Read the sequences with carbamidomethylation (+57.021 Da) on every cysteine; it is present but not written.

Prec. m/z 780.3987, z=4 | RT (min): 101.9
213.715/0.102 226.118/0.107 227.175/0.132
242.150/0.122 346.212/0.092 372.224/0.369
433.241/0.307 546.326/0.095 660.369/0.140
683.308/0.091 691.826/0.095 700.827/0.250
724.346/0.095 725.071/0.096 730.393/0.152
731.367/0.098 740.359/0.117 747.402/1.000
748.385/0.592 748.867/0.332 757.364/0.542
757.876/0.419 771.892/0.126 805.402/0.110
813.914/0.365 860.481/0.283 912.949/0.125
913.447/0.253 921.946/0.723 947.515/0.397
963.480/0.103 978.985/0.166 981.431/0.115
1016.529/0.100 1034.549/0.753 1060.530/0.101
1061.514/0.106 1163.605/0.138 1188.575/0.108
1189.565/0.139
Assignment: GHFEEEKQQLSSLITDLQSSISNLSQAK isolated at M+1 - very likely
Modified residues: none; Molecular formula: C133H217N37O49; Explained intensity: 62%; Backbone bonds with an ion: 12 of 27; Protein's organism: Homo sapiens; Order not fixed by the main ion series: G1-S12, T15-D16, L17-Q18, Q26-K28
Assignments: 227.175 internal-LI; 242.150 internal-QL; 346.212 y3; 433.241 y4; 546.326 y5; 660.369 y6; 691.826 b12-H2O++; 700.827 b12++; 747.402 y7; 757.364 b13++; 805.402 b14-NH3++; 813.914 b14++; 860.481 y8; 912.949 b16-H2O++; 913.447 b16-H2O++ iso1; 921.946 b16++; 947.515 y9; 1016.529 y10-H2O; 1034.549 y10

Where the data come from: Sampled organism(s): Homo sapiens. The sample: material: lung tissue; clinical group: adjacent non-malignant lung tissue; method: nanoLC-MS/MS, Q Exactive Plus, data-dependent, label-free. Digestion enzyme: trypsin. Which fragmentation method? HCD.